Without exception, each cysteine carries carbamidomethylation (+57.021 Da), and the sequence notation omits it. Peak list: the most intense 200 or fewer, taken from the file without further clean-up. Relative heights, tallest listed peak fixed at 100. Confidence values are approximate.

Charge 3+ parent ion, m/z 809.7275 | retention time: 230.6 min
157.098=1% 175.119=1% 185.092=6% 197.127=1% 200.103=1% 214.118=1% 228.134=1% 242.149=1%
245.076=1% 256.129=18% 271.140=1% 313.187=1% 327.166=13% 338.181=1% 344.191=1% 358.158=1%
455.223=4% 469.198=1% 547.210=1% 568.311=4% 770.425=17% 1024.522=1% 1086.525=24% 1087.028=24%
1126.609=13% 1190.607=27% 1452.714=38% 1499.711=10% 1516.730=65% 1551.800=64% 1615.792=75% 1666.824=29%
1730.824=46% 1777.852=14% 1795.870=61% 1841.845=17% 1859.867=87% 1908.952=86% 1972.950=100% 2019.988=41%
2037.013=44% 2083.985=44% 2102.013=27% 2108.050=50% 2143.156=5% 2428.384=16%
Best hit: [Acetyl]-AAAAQLEDVPNDSLFHEVM[Oxidation]RR [highly likely]
Modifications: acetylation on the N-terminus and oxidation on M19
Calculated mass: 2426.1649 Da
Error: -1.7 ppm
Explained intensity: 85%
Bond coverage: 10 of 20
Taxon: Physcomitrium patens
Neutral mass: 2426.161 Da
Order not shown by the fragments: A1-A2, P10-D12, S13-R20
Assignments:
ion	m/z
a2	157.10
y1	175.12
b2	185.09
internal VP	197.13
internal AQ	200.10
internal AAA	214.12
a3	228.13
internal QL	242.15
internal ED	245.08
b3	256.13
internal AAQ	271.14
internal AQL	313.19
b4	327.17
internal LED	358.16
b5	455.22
b6	568.31
y18(2+)	1086.53
y18(2+) iso1	1087.03
y9-CH4SO	1126.61
y9	1190.61
y12-NH3	1499.71
y12	1516.73
y13-CH4SO	1551.80
y13	1615.79
y14-CH4SO	1666.82
y14	1730.82
y15-CH4SO	1795.87
y15-H2O	1841.85
y15	1859.87
y16-CH4SO	1908.95
y16	1972.95
y17-CH4SO	2037.01
y17-NH3	2083.99
y18-CH4SO	2108.05

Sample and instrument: The biological material was derived from Physcomitrium patens. Cleaved with trypsin. Acquired on LTQ Orbitrap Velos.